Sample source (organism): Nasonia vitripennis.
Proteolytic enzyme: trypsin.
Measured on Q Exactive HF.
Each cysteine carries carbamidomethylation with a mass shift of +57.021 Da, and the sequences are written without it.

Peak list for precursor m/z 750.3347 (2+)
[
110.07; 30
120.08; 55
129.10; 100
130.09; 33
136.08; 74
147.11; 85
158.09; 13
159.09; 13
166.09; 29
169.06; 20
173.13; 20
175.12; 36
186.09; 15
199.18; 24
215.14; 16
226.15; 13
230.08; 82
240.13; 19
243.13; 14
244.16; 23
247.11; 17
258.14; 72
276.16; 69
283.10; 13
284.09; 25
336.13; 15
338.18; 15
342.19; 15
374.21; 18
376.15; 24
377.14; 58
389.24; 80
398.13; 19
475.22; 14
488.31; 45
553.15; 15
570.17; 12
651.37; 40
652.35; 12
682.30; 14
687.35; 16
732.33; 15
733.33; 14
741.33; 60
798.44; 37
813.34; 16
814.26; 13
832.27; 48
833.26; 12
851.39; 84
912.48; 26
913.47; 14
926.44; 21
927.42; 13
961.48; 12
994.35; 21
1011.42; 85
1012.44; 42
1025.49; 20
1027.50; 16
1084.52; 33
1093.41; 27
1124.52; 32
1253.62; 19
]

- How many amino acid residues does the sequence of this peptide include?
  Residue count: 13.

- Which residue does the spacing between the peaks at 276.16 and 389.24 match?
  The interval measures 113.08 and matches leucine or isoleucine (L/I), residue mass 113.08.

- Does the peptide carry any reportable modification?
  No modifications to list.

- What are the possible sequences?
  QGDDGDNFYVIEK (0.99)

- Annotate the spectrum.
  120.08 is imm(F), 129.10 is y1-H2O, 130.09 is y1-NH3, 136.08 is imm(Y), 147.11 is y1, 158.09 is a2, 169.06 is b2-NH3, 186.09 is b2, 215.14 is internal IE-CO, 230.08 is internal DN, 243.13 is internal IE, 258.14 is y2-H2O, 276.16 is y2, 283.10 is b3-H2O, 284.09 is b3-NH3, 377.14 is internal DNF, 389.24 is y3, 398.13 is b4-H2O, 488.31 is y4, 570.17 is b6-H2O, 651.37 is y5, 741.33 is precursor-H2O 2+, 798.44 is y6, 832.27 is b8-NH3, 912.48 is y7, 994.35 is b9-H2O, 1027.50 is y8, 1084.52 is y9, 1093.41 is b10-H2O